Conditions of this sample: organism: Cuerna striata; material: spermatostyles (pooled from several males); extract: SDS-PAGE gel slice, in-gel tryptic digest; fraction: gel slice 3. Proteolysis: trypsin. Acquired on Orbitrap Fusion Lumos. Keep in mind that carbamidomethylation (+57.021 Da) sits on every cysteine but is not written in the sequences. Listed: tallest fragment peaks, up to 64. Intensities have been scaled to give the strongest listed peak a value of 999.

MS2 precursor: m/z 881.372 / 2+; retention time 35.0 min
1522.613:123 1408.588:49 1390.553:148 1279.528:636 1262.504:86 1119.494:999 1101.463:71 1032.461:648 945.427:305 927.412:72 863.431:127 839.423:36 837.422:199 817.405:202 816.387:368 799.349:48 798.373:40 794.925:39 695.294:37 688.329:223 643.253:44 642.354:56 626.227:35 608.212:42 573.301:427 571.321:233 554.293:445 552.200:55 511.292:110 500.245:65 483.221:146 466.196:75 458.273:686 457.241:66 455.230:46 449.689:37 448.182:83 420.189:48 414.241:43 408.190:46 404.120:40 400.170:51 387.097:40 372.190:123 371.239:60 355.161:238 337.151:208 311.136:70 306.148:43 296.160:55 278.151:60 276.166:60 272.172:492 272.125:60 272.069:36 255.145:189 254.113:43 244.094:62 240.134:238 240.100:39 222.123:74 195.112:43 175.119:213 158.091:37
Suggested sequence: (pyro)-QKDQCSSEQDDSVPR (confidence 99%)
PTMs: cyclisation to pyroglutamate on the N-terminus; Molecular formula: C68H108N22O31S; Intensity explained: 72%; Bonds covered: 13 of 14; From protein: Glyceraldehyde 3-phosphate dehydrogenase NAD(P) binding domain-containing protein (g.25440, A0A1B6EKT3); Location: 107-121; Observed mass: 1760.729 Da
Annotation:
- 158.091: y1-NH3
- 175.119: y1
- 222.123: b2-H2O
- 240.134: b2
- 244.094: int(DQ)
- 255.145: y2-NH3
- 272.172: y2
- 337.151: b3-H2O
- 355.161: b3
- 371.239: y3
- 372.190: int(KDQ)
- 458.273: y4
- 466.196: b4-NH3
- 483.221: b4
- 573.301: y5
- 626.227: b5-NH3
- 643.253: b5
- 688.329: y6
- 695.294: y12-H2O++
- 798.373: y7-H2O
- 816.387: y7
- 927.412: y8-H2O
- 945.427: y8
- 1032.461: y9
- 1119.494: y10
- 1262.504: y11-NH3
- 1279.528: y11
- 1390.553: y12-NH3
- 1522.613: y13